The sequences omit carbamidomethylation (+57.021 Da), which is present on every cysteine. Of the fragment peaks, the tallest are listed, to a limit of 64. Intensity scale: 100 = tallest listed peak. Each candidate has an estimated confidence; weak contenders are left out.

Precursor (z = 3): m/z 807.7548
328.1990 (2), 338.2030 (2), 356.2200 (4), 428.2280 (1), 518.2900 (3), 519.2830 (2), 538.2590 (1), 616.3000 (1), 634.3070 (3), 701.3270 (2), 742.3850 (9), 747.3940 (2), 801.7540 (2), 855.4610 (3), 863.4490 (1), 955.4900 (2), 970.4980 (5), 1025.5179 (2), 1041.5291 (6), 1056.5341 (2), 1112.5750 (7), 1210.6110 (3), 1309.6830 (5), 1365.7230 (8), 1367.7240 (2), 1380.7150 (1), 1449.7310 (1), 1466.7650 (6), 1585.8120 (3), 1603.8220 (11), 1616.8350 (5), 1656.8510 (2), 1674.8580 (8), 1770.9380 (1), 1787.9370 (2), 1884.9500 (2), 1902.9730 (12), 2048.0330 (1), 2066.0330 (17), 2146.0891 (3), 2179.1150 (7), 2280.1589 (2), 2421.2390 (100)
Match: [+27.9949]-LTLYDIAHTPGVAADLSHIETR (favoured, 80%)
Observed mass: 2420.243 Da
Matched peaks:
518.2900 → y4
742.3850 → y6
855.4610 → y7
970.4980 → y8
1041.5291 → y9
1112.5750 → y10
1365.7230 → y13
1466.7650 → y14
1603.8220 → y15
1674.8580 → y16
1787.9370 → y17
1902.9730 → y18
2066.0330 → y19
2179.1150 → y20
2280.1589 → y21
356.2200 → b3
519.2830 → b4
634.3070 → b5
747.3940 → b6
955.4900 → b8
1056.5341 → b9
1210.6110 → b11
1309.6830 → b12
1380.7150 → b13
2146.0891 → b20
1449.7310 → y14-NH3
1585.8120 → y15-H2O
1656.8510 → y16-H2O
1770.9380 → y17-NH3
1884.9500 → y18-H2O
2048.0330 → y19-H2O
338.2030 → b3-H2O
616.3000 → b5-H2O
801.7540 → precursor-H2O+++
2421.2390 → precursor

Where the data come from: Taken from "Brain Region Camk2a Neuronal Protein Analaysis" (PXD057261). The sample under study is from Mus musculus. Sample conditions: extract: BONCAT-labelled protein enrichment (DBCO beads). Digest: trypsin. These spectra were measured on timsTOF Pro.